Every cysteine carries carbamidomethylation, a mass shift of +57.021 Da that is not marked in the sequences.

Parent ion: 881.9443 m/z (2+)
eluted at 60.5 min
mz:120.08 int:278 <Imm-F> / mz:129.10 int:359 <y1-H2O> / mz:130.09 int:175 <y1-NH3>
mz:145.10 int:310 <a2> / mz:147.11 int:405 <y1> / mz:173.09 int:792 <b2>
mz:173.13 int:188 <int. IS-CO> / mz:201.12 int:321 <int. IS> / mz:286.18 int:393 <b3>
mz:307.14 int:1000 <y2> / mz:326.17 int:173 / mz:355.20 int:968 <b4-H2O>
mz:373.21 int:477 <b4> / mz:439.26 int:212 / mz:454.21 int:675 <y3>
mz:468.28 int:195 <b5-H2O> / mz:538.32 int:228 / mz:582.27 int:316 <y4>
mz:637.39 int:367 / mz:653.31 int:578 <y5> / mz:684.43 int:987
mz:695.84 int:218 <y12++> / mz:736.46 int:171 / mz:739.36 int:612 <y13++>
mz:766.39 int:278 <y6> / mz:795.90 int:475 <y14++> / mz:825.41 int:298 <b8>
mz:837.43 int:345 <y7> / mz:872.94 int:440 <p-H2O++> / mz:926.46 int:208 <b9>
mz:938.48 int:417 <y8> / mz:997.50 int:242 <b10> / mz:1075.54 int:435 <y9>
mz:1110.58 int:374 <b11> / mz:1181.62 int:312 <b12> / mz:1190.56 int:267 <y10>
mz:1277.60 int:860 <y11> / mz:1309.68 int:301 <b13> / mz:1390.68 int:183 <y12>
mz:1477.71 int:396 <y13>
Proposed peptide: TAISISDHTALAQFCK
How sure: 99%
Monoisotopic mass: 1761.8720 Da; Intensity explained: 87%; Bond coverage: 14 of 15; Protein: Trifunctional purine biosynthetic protein adenosine-3 (GART, P22102); Protein's organism: Homo sapiens; Neutral mass: 1761.874 Da; Order not shown by the fragments: T1-A2

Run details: Source species: Homo sapiens. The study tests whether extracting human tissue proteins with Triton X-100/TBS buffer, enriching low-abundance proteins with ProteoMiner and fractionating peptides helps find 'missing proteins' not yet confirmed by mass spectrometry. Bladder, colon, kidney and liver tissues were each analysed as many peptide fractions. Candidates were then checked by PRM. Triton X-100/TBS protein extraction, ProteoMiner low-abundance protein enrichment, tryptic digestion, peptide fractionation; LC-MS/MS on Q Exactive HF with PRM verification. The sample: material: bladder tissue; method: LC-MS/MS, Q Exactive HF. Method used for fragmentation: HCD.